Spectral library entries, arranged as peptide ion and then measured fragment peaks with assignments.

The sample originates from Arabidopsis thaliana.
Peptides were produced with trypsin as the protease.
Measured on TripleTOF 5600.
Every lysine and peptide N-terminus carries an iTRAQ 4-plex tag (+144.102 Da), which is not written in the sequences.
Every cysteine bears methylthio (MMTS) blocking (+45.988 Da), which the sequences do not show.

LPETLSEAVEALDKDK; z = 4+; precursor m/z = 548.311
145.1062:29,
291.2105:93 [y1],
420.2595:36,
428.2542:27,
544.8025:47 [y7-18^2],
585.3411:80 [b4],
603.3566:79 [y8^2],
678.4143:27,
680.4304:49,
698.4154:35,
698.4179:31 [b5],
703.3928:44 [y10^2],
746.9204:53 [y11^2],
749.4260:20,
767.4400:18 [b6-18],
832.4928:18,
906.5592:27 [y5],
914.5117:71 [b7],
936.4891:18,
962.4727:18,
977.5701:38 [y6],
985.5196:38,
985.5341:44 [b8],
1106.6550:100,
1275.7346:53,
1506.8375:18
ID confidence: 99%

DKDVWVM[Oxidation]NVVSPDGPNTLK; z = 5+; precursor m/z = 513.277
110.0669:32,
120.0740:59,
130.0622:25,
136.0737:32,
145.1089:46 [whole tag],
157.0960:18,
159.0888:32 [immonium W],
213.0741:25,
262.0897:26,
270.1014:18,
291.2065:100,
291.2237:65,
362.2541:18,
373.7130:21 [b4^2],
404.2001:23,
404.2885:39,
404.3203:22,
428.2469:14,
438.2798:17,
439.2887:19,
464.2730:14,
466.2318:19,
466.7580:25 [b5^2],
475.3483:17,
484.2760:25 [y8-18^2],
493.2724:35 [y8^2],
502.2682:15,
503.2570:21,
505.3401:18 [y3],
516.2931:29 [b6^2],
543.3149:18,
546.8435:15,
549.3174:15,
589.8067:32 [b7^2],
614.8420:15,
619.3932:18 [y4],
645.3757:23,
646.8592:28,
647.3569:60,
647.3602:71 [b3],
647.3771:35,
681.3653:19,
682.3474:24,
717.4108:16,
737.4022:16,
746.4219:25 [b4],
746.4736:12,
755.5013:11,
764.3608:11,
773.4720:30 [y6],
789.4254:15 [b11^2],
887.4968:30,
904.5159:34,
904.5209:12,
930.5080:15,
986.5859:20,
1003.5892:19,
1013.5571:23 [b6-18],
1031.5940:18 [b6],
1054.5665:21 [y9-18],
1072.5657:39 [y9],
1291.6429:25,
1391.7336:15 [b9],
1536.9512:62
ID confidence: 99%

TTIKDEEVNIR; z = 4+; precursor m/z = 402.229
101.0825:10,
102.0481:11,
110.0658:30,
120.0769:10,
145.1045:23,
158.0871:9,
163.1203:12,
175.1142:19,
175.1286:10,
200.1337:8,
218.1522:20,
228.1801:12,
232.1379:11,
246.1474:9,
246.1766:11,
271.1885:8,
288.2011:36 [y2],
291.2138:51,
294.1480:9,
301.1921:14,
347.2042:26 [b2],
361.1829:13,
366.7424:22 [b4^2],
366.7622:8,
367.2564:8,
368.1947:9,
369.2022:12,
385.2153:25 [y3-17],
385.2263:10,
388.2230:18,
397.9751:8 [precursor-17^4],
413.2229:16,
419.2723:15,
424.2605:64 [b5^2],
432.2189:14,
433.2161:12,
471.2400:14,
474.7885:9,
488.7837:53 [b6^2],
489.2767:9,
501.3115:65 [y4],
517.2847:12,
545.3077:11,
588.3820:8,
602.3618:11 [internal-TIKD],
612.3554:9 [y5-18],
628.3509:10,
630.3510:11 [y5],
630.3687:10,
646.3329:15,
703.4139:20,
704.4901:8,
805.4338:11,
832.4602:9,
841.4439:14,
895.4844:8,
897.4741:8,
923.4910:10,
942.4789:43,
1077.6158:21,
1105.5988:100 [b7],
1186.6284:18,
1204.6686:14 [b8],
1205.5670:16
ID confidence: 99%